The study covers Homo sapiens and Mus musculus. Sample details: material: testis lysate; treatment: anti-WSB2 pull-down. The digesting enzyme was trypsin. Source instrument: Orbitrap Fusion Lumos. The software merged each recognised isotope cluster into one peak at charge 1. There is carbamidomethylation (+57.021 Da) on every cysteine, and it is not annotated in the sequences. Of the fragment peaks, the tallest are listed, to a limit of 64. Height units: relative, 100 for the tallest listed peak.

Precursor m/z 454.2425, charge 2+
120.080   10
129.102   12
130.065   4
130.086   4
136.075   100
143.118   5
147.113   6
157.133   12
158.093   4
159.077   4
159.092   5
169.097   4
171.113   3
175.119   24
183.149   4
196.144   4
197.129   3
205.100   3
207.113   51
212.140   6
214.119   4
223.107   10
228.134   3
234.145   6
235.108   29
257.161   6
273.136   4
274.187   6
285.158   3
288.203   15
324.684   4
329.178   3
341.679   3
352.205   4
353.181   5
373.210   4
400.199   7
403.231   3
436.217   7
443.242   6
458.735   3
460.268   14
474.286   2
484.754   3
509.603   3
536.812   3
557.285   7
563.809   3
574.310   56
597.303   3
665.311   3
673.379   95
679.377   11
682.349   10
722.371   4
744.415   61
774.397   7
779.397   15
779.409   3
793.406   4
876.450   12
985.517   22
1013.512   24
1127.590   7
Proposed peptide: YAVNWVR 0.99
PTMs: none
Calculated mass: 906.4712 Da
Error: -0.8 ppm
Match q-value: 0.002
Protein: IgA heavy chain variable region (K7U6E5)
Residues: 24-30
Peptide ends: one end was not made by the enzyme
Annotated peaks: 175.119 (y1); 274.187 (y2); 460.268 (y3); 574.310 (y4); 673.379 (y5); 744.415 (y6); 235.108 (b2); 158.093 (y1-NH3); 257.161 (y2-NH3); 443.242 (y3-NH3); 557.285 (y4-NH3); 207.113 (a2); 143.118 (internal AV-CO); 171.113 (internal AV); 214.119 (internal VN); 285.158 (internal AVN); 400.199 (internal VNW); 136.075 (immonium Y); 159.092 (immonium W)